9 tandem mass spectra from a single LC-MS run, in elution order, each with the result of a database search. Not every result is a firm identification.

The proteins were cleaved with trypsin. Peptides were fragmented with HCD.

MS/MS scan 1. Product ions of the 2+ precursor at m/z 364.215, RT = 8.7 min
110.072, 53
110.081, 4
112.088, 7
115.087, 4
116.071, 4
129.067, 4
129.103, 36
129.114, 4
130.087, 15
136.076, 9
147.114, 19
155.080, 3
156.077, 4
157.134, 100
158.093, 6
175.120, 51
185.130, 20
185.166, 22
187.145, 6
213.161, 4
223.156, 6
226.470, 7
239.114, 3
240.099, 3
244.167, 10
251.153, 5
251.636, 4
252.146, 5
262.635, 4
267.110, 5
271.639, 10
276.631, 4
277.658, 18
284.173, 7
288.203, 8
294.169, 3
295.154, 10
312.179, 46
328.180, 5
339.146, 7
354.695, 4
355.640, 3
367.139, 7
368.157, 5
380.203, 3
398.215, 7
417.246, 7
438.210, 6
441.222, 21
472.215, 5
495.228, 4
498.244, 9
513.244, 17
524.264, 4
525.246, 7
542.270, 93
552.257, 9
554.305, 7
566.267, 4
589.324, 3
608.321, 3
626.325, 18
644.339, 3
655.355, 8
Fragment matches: none made
Peptide: unknown

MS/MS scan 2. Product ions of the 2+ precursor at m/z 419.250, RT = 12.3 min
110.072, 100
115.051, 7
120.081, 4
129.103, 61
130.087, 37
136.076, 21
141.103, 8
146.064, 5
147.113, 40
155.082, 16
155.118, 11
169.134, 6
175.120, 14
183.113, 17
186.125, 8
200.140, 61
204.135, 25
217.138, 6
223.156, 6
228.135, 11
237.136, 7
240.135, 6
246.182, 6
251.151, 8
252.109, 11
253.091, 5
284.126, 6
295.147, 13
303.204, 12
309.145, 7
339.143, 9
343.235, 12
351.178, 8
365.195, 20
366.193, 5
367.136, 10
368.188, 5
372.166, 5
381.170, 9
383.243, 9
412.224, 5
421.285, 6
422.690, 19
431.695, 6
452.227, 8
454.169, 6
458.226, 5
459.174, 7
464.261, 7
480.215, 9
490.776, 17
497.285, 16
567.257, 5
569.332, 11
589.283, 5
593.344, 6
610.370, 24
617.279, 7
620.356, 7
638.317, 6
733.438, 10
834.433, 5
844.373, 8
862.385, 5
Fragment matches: y1 +K 147.113 | y2 +V 246.182 | y3 +H 383.243 | y4 +N 497.285 | y5 +I 610.370 | b2 +NL 228.135 | y1-H2O 129.103 | y1-NH3 130.087 | y5-NH3 593.344 | a2 200.140 | internal NHV 351.178 | internal INH 365.195 | internal INHV 464.261 | imm. H 110.072
Peptide: NLINHVK 85%; else other 15%
Modified residues: none; Calculated mass: 836.4868 Da

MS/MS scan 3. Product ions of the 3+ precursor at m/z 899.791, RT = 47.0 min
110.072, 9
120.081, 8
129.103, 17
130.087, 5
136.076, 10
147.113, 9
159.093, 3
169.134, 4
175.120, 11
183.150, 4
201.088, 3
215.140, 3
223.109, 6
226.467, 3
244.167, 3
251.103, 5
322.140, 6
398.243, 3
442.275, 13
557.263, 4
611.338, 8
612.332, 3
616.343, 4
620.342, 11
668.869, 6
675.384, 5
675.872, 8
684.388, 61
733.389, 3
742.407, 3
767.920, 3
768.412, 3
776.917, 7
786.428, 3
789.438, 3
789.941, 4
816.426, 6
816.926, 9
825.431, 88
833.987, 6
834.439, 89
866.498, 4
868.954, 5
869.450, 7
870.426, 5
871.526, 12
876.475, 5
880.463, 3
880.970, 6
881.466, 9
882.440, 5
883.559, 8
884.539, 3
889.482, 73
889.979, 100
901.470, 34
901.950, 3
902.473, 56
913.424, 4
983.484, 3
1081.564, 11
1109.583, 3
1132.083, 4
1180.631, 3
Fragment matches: y1 +K 147.113 | y17²⁺ 901.950 | y18²⁺ +Y 983.484 | y20²⁺ +PV 1081.564 | y21²⁺ +T 1132.083 | y23³⁺ +AL 816.426 | b2 +SY 251.103 | b3 +A 322.140 | y1-H2O 129.103 | y1-NH3 130.087 | a2 223.109 | imm. Y 136.076
Peptide: SYALTPVYEAATRPVEESPSVTTTK 55%; else other 45%

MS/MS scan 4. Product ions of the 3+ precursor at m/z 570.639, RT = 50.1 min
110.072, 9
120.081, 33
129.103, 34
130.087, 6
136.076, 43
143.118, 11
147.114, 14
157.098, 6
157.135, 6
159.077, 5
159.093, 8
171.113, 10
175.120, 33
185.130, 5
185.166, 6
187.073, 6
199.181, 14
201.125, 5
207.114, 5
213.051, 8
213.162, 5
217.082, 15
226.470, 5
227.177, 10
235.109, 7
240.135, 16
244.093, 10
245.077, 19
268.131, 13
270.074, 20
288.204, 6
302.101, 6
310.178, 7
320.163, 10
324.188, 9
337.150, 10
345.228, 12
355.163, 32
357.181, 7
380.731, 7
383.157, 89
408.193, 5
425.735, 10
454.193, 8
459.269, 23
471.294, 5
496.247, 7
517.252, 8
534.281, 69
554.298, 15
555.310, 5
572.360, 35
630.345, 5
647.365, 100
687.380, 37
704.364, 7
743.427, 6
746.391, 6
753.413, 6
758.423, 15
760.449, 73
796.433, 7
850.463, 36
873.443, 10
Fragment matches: y1 +K 147.114 | y7 753.413 | y8 +P 850.463 | y8²⁺ 425.735 | b2 +GV 157.098 | b3 +Y 320.163 | y1-NH3 130.087 | y14-NH3²⁺ 687.380 | a2 129.103 | imm. H 110.072 | imm. Y 136.076
Peptide: GVYAIGDAIPGPMLAHK 70%; else other 30%

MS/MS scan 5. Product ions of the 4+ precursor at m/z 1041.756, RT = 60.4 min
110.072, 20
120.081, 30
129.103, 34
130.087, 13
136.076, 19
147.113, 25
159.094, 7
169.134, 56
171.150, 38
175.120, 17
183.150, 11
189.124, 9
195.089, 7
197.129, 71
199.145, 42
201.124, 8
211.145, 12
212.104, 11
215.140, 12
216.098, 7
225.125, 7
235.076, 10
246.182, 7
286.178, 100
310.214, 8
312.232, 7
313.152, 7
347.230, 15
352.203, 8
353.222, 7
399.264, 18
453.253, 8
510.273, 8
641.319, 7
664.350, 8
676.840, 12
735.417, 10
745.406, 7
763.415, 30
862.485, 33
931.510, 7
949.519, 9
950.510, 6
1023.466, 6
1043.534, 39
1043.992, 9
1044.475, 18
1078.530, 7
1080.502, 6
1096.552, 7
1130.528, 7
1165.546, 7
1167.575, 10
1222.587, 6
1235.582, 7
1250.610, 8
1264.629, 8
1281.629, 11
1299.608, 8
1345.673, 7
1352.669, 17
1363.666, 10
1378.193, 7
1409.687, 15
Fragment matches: none made
Peptide: none found

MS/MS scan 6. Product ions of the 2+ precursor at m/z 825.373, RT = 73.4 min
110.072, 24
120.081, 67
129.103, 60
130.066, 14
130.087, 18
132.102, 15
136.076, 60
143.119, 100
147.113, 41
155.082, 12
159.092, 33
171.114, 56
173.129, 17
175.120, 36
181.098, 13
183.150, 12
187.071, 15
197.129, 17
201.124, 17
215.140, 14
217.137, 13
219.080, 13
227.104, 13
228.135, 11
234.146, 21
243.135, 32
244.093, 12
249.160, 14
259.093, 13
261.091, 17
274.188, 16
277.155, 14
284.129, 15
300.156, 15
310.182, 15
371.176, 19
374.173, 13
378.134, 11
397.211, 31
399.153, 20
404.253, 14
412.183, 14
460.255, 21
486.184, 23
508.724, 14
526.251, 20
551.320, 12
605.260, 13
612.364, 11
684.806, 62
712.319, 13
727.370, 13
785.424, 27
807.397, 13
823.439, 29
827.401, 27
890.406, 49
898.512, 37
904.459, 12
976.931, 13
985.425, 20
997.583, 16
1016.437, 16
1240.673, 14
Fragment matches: none made
Peptide: unknown

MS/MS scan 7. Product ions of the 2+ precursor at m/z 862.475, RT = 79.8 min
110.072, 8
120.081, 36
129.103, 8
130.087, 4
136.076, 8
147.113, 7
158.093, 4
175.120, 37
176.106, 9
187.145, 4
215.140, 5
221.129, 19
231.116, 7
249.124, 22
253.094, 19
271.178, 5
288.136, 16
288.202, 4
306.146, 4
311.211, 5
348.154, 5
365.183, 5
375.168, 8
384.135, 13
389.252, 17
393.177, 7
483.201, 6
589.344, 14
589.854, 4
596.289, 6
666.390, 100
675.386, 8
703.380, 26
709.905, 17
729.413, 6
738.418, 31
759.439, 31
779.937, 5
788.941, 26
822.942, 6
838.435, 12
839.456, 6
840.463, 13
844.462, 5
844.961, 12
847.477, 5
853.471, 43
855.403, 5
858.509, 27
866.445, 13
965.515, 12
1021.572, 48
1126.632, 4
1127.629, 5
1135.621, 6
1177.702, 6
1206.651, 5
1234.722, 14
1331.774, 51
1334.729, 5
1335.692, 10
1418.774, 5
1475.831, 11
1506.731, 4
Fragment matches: y1 +K 147.113 | y7 759.439 | y8 +V 858.509 | y9 +Y 1021.572 | b6 703.380 | b7 +Y 866.445 | b8 +V 965.515 | b10 +AV 1135.621 | y1-H2O 129.103 | y1-NH3 130.087 | a6 675.386 | precursor-H2O²⁺ 853.471 | imm. F 120.081 | imm. Y 136.076
Peptide: KAENIFYVAVQNLSK 75%; else other 25%

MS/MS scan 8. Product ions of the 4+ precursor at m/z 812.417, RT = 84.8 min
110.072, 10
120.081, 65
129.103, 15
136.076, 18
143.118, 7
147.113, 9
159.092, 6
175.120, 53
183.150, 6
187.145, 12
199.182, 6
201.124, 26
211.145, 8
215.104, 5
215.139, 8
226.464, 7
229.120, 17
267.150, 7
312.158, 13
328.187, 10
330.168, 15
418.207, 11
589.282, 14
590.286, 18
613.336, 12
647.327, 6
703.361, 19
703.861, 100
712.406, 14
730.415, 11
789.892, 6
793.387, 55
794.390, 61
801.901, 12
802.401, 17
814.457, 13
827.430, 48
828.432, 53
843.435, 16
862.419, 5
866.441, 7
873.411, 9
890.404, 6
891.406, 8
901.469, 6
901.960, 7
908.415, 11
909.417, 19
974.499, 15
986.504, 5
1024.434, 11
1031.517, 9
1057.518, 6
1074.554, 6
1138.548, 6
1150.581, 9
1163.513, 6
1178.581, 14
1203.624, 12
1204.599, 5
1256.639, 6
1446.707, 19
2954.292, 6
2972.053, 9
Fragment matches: y1 +R 175.120 | y10 1256.639 | y15²⁺ 901.469 | b8 873.411 | b10 +LA 1057.518 | b11 +F 1204.599 | y6-NH3 730.415 | imm. H 110.072 | imm. F 120.081
Peptide: SENKDDALLAFQIAFDLVENEHQAFLLR 50%; else other 50%

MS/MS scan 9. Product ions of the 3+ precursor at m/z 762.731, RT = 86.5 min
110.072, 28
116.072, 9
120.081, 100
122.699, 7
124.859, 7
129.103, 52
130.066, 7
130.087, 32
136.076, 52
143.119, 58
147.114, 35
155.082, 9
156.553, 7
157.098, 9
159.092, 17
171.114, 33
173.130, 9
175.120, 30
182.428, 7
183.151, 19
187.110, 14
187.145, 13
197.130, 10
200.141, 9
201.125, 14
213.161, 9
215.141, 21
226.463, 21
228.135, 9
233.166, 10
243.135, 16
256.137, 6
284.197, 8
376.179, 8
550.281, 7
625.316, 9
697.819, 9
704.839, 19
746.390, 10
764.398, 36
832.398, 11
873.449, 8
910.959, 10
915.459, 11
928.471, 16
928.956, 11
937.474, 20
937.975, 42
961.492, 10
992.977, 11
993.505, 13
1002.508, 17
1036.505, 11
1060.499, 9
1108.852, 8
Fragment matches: none made
Peptide: no confident match